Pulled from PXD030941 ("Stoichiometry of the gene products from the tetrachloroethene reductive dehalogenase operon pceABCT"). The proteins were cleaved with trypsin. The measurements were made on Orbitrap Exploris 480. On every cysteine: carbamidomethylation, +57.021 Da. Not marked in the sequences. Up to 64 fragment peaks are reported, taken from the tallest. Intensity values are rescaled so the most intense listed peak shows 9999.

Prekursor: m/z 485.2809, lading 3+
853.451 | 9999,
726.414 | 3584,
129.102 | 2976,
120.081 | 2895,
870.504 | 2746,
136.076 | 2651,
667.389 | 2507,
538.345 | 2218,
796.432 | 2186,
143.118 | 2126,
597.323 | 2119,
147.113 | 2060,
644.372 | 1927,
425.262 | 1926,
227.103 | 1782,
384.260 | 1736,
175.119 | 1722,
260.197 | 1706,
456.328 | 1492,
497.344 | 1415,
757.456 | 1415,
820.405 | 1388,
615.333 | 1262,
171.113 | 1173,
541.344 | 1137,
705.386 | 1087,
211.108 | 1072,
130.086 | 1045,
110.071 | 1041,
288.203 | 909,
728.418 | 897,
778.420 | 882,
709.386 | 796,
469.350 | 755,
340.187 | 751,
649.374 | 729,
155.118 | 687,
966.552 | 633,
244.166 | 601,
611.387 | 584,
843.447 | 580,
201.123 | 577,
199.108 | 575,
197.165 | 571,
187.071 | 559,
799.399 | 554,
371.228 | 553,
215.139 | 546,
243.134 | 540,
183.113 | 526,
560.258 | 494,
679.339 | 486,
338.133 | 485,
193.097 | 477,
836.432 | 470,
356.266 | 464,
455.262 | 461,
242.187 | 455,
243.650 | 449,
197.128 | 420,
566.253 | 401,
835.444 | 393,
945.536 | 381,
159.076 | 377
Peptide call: KIAAINDLEPEIK - 99%
Modifications: none | Formula: C65H112N16O21 | Intensity explained: 29% | Backbone bonds with an ion: 9 of 12 | Measured neutral mass: 1452.821 Da | Stretches of unproven order: K1-I2, P10-E11
Peaks accounted for: 147.113 = y1; 260.197 = y2; 243.650 = y4++; 615.333 = y5; 728.418 = y6; 843.447 = y7; 242.187 = b2; 384.260 = b4; 497.344 = b5; 611.387 = b6; 726.414 = b7; 129.102 = y1-H2O; 130.086 = y1-NH3; 371.228 = y3-H2O; 597.323 = y5-H2O; 709.386 = b7-NH3; 356.266 = a4; 469.350 = a5; 340.187 = internal LEP